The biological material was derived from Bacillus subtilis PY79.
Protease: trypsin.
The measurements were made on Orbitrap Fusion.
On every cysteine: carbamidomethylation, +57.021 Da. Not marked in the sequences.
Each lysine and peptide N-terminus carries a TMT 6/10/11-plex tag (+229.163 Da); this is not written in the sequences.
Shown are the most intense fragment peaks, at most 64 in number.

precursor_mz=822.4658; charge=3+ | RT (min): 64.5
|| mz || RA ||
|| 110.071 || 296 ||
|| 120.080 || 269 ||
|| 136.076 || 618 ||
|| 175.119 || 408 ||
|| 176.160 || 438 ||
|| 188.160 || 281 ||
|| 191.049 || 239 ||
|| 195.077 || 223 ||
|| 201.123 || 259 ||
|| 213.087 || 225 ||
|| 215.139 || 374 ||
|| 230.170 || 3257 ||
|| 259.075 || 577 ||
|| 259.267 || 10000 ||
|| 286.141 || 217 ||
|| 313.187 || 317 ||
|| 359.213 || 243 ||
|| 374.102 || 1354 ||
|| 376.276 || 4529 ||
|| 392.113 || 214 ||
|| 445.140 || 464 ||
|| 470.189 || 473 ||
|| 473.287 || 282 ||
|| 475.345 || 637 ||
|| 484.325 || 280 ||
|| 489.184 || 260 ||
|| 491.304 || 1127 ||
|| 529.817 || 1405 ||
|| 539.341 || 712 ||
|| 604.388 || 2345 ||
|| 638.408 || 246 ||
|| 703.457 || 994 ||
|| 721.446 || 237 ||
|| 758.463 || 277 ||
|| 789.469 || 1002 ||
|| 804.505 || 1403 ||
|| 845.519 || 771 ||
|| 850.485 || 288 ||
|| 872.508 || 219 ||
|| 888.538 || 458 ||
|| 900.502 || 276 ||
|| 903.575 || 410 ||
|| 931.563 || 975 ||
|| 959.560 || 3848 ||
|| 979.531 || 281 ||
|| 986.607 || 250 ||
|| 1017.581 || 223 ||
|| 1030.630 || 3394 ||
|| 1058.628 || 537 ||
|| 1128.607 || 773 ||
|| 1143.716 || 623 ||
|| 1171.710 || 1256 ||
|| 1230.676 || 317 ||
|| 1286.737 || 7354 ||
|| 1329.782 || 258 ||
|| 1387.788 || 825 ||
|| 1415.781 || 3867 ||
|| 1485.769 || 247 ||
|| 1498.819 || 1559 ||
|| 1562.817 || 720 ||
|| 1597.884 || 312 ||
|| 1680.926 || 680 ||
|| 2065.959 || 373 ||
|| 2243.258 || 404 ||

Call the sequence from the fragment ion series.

A neutral mass of 2464.376 Da follows from the precursor at m/z 822.4658 with charge 3+.

y series read C-terminus first; origin at water plus a proton (19.018):
y1 376.276: +357.258 = K(+229.16)
y2 491.304: +115.028 = D
y3 604.388: +113.084 = L/I
y4 703.457: +99.069 = V
y5 804.505: +101.048 = T
y6 903.575: +99.070 = V
End of the y ladder to MH+: 1561.81 = a gap, not read here

b ladder from the N-terminus, baseline proton = 1.007:
b1 359.213: +358.206 = E with the terminal +229.16
b3 845.519: +486.306 = a gap that may be E + K(+229.16) (this step gives no order)
b4 959.560: +114.041 = N
b5 1058.628: +99.068 = V
b6 1171.710: +113.082 = L/I
b7 1286.737: +115.027 = D
b8 1415.781: +129.044 = E
b9 1562.817: +147.036 = M(+15.99)

Sequence with mass gaps: E[486.306]NVLDEM[+15.9949]VTVLDK. Each L may be isoleucine.

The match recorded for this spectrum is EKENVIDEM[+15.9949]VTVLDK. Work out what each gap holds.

Gap 486.306 -> K[+229.1629]E (486.300)
Its calculated mass is 2464.370 Da, and the precursor gives 2464.376.

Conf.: 99%
Assignments: 201.123 int. VT, 230.170 whole tag, 359.213 b1, 374.102 int. DEM[+15.9949]-H2O, 376.276 y1, 392.113 int. DEM[+15.9949], 491.304 y2, 529.817 b5(2+), 604.388 y3, 703.457 y4, 804.505 y5, 845.519 b3, 903.575 y6, 931.563 a4, 959.560 b4, 979.531 b13-NH3(2+), 986.607 y7-CH4SO, 1030.630 a5, 1058.628 b5, 1143.716 a6, 1171.710 b6, 1230.676 y9-CH4SO, 1286.737 b7, 1387.788 a8, 1415.781 b8, 1498.819 b9-CH4SO, 1562.817 b9, 1597.884 b10-CH4SO